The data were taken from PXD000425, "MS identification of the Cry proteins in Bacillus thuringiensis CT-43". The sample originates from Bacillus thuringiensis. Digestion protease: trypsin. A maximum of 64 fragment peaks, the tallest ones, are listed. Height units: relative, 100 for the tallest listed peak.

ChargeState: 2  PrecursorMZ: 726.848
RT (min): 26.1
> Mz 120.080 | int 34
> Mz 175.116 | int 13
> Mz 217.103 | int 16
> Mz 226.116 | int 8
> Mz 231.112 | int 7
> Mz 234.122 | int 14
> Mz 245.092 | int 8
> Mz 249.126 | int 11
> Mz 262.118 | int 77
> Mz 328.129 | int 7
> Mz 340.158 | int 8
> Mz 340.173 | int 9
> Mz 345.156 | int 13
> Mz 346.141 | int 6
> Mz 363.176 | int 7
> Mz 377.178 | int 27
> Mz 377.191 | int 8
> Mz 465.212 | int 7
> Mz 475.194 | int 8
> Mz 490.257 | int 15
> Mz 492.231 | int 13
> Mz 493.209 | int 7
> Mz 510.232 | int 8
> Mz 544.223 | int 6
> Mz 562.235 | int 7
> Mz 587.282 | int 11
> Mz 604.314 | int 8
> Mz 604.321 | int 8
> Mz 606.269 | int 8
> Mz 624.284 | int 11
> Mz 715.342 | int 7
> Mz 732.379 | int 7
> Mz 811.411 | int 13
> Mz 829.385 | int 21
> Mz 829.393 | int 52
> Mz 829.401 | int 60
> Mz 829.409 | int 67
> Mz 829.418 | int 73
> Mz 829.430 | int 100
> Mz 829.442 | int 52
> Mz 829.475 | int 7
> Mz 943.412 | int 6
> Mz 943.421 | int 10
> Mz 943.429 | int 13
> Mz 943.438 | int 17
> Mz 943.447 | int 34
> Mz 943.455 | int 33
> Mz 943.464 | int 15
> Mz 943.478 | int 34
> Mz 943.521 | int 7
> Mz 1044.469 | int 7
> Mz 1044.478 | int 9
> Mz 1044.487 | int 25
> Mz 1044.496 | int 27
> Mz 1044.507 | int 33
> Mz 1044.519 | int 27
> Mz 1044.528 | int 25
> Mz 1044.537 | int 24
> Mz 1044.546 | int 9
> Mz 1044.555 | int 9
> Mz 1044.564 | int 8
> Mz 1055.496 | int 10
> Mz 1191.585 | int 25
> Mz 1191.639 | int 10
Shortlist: {"FNFTNPQNISDR": 0.99}
PTMs: none
Monoisotopic mass: 1451.6793 Da
Matched intensity: 35%
Backbone bonds with an ion: 8 of 11
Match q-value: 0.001
Neutral mass: 1451.681 Da
Fragment assignments: {"175.116": "y1", "377.178": "y3", "490.257": "y4", "604.314": "y5", "829.418": "y7", "943.455": "y8", "1044.507": "y9", "1191.585": "y10", "262.118": "b2", "510.232": "b4", "624.284": "b5", "587.282": "y5-NH3", "715.342": "y6-NH3", "811.411": "y7-H2O", "245.092": "b2-NH3", "492.231": "b4-H2O", "493.209": "b4-NH3", "606.269": "b5-H2O", "234.122": "a2", "120.080": "F immonium"}